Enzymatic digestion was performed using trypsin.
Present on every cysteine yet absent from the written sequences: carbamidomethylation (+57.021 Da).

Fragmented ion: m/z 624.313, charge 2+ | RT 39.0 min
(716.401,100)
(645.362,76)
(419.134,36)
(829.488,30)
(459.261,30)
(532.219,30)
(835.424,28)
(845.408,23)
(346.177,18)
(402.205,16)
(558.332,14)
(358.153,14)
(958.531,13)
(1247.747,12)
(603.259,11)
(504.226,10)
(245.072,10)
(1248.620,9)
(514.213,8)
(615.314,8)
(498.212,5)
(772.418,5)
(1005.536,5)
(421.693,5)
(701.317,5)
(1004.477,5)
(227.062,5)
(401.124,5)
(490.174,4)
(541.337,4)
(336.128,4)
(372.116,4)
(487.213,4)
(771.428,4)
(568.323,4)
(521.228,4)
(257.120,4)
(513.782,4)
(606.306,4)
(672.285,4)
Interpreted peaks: 346.177 = y(3), 401.124 = b(4)-H2O, 419.134 = b(4), 459.261 = y(4), 504.226 = a(5), 514.213 = b(5)-H2O, 532.219 = b(5), 558.332 = y(5), 603.259 = b(6), 615.314 = prec-H2O 2+, 645.362 = y(6), 672.285 = b(7)-H2O, 716.401 = y(7), 829.488 = y(8), 958.531 = y(9)
Call: SSDELASVLNGR
Probability correct: 99%
Mods: none | Share of listed intensity explained: 67% | Bond coverage: 7 of 11 | Measured neutral mass: 1246.611 Da | Stretches of unproven order: S1-D3, N10-R12